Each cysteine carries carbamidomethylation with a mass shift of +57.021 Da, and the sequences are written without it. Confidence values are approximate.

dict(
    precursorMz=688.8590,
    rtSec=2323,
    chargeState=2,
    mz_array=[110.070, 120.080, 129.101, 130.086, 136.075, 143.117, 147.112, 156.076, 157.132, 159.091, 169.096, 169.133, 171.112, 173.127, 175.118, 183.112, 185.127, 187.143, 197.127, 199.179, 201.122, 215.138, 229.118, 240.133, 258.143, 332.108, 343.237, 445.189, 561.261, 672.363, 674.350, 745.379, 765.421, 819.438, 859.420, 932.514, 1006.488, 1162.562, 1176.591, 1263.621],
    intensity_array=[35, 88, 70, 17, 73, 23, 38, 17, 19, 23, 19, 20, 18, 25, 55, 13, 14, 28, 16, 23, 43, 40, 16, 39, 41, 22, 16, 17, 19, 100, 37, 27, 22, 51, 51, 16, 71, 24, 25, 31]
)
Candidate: LTDDLFPAESIR
Certainty: confident
Next best: none
Elemental formula: C61H97N15O21
Calculated mass: 1375.6983 Da
Mass error: +3.7 ppm
Order not shown by the fragments: P7-I11
Peak identities:
- 175.118: y1
- 672.363: y6
- 819.438: y7
- 932.514: y8
- 1162.562: y10
- 1263.621: y11
- 215.138: b2
- 445.189: b4
- 197.127: b2-H2O
- 187.143: a2
- 332.108: int TDD
- 120.080: immonium F

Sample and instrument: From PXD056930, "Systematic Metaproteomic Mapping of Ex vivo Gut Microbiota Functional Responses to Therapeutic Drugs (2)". Sample conditions: organism: human gut metagenome; material: feces (ex vivo cultured gut microbiota). The digesting enzyme was trypsin. The fragmentation method was HCD, and the measurements were made on Orbitrap Exploris 480.